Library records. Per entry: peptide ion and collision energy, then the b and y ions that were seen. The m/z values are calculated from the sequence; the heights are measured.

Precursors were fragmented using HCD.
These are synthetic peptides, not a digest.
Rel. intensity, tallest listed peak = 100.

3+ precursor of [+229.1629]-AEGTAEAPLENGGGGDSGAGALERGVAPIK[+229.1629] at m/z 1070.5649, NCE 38
293.710 1 y3++
301.207 40 b1
376.276 68 y1
430.250 48 b2
485.324 23 y7++
487.271 20 b3
489.360 5 y2
549.845 3 y8++
586.413 76 y3
588.319 39 b4
606.387 2 y9++
641.906 2 y10++
657.450 32 y4
659.356 41 b5
670.417 5 y11++
705.935 3 y12++
734.446 6 y13++
756.518 3 y5
777.962 84 y14++
788.399 100 b6
813.540 17 y6
835.475 2 y15++
859.436 85 b7
863.986 2 y16++
892.497 3 y17++
921.008 4 y18++
949.518 9 y19++
956.489 4 b8
1006.540 15 y20++
1069.573 9 b9
1098.683 1 y8
1127.603 1 y22++
1176.130 24 y23++
1198.615 8 b10
1199.078 1 b24++
1211.648 8 y24++
1227.588 1 b25++
1276.169 3 y25++
1311.688 1 y26++
1312.658 8 b11
1339.826 4 y11
1362.212 1 y27++
1369.680 2 b12
1390.722 3 y28++
1426.701 2 b13
1467.885 2 y13
1554.917 6 y14
1655.771 2 b16

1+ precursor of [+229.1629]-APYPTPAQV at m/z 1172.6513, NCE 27
246.145 3 y2
301.207 25 b1
398.260 4 b2
414.235 37 y4
515.282 2 y5
561.323 74 b3
612.335 53 y6
658.376 3 b4
759.424 73 b5
775.398 6 y7
872.451 100 y8
927.514 14 b7
1055.572 20 b8

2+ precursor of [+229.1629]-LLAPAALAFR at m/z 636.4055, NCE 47
175.119 76 y1
322.187 11 y2
343.254 100 b1
393.224 9 y3
456.338 67 b2
506.309 5 y4
527.375 72 b3
577.346 5 y5
624.428 5 b4
648.383 5 y6
695.465 33 b5
745.436 12 y7
766.502 22 b6
816.473 7 y8
879.586 3 b7
929.557 5 y9

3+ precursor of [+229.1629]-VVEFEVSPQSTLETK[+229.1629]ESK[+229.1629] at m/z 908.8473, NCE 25
329.239 50 b1
428.307 25 b2
463.308 25 y2
525.832 50 y5++
557.350 50 b3
833.461 50 b5
853.490 100 y11++
897.006 75 y12++
932.529 50 b6
946.541 50 y13++
1011.062 25 y14++
1019.561 75 b7
1084.596 75 y15++
1131.617 50 b16++
1149.117 50 y16++
1198.652 100 y17++

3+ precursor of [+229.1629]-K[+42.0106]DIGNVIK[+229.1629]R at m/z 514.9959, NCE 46
175.119 75 y1
200.642 2 b1++
258.155 10 b2++
266.692 1 y2++
314.697 2 b3++
323.234 2 y3++
343.208 5 b4++
372.768 4 y4++
400.276 34 b1
429.790 1 y5++
458.301 9 y6++
514.843 48 y7++
515.303 100 b2
532.377 5 y2
572.356 9 y8++
645.461 6 y3
685.408 32 b4
744.529 3 y4
799.451 56 b5
858.572 2 y5
898.520 18 b6
915.594 13 y6
1011.604 7 b7
1143.705 8 y8

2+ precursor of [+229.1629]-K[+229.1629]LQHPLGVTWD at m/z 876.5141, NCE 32
134.045 1 y1
320.124 8 y2
421.172 4 y3
531.845 27 b5++
587.428 22 b1
588.387 60 b6++
616.898 100 b7++
666.432 80 b8++
690.346 2 y6
700.512 16 b2
716.956 27 b9++
787.398 24 y7
809.995 11 b10++
828.571 40 b3
924.457 3 y8
965.630 62 b4
1165.600 2 y10
1175.766 3 b6
1232.788 3 b7
1331.856 2 b8

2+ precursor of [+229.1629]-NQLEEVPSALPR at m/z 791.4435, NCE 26
175.119 13 y1
272.172 32 y2
344.213 38 b1
385.256 9 y3
456.293 5 y4
472.272 41 b2
543.325 4 y5
585.356 33 b3
640.378 63 y6
714.398 39 b4
739.446 59 y7
843.441 83 b5
868.489 36 y8
942.509 100 b6
997.531 37 y9
1110.615 33 y10
1126.594 7 b8
1197.631 19 b9
1238.674 23 y11
1310.715 38 b10
1407.768 4 b11